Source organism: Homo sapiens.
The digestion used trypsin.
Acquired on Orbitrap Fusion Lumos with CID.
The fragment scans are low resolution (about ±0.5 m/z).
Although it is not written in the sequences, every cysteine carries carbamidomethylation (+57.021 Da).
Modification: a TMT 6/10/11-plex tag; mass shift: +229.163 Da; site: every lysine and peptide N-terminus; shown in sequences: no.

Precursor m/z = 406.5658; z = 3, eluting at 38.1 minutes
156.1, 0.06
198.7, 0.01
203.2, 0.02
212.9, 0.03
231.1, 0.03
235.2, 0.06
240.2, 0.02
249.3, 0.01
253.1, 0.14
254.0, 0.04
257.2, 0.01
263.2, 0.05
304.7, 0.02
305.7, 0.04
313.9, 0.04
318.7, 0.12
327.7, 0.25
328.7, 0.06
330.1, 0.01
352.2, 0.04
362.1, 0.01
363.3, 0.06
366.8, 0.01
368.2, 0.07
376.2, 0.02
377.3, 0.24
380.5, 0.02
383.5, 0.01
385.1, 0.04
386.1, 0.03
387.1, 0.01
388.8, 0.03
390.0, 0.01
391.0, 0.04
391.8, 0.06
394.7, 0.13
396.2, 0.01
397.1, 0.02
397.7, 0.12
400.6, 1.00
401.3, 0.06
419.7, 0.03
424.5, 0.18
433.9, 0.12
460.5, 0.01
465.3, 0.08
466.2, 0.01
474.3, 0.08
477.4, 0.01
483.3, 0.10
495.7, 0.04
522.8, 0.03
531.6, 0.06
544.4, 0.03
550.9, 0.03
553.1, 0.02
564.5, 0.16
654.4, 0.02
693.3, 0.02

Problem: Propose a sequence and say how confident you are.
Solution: GHTEVIVPH - 99%

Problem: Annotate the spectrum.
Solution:
156.1,y1
253.1,y2
263.2,b3(2+)
318.7,b4-H2O(2+)
327.7,b4(2+)
352.2,y3
377.3,b5(2+)
397.7,y7(2+)
400.6,precursor-H2O(3+)
433.9,b6(2+)
465.3,y4
466.2,y4 isotope
474.3,b7-H2O(2+)
483.3,b7(2+)
564.5,y5
654.4,b4

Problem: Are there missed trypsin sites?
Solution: Missed cleavages: none.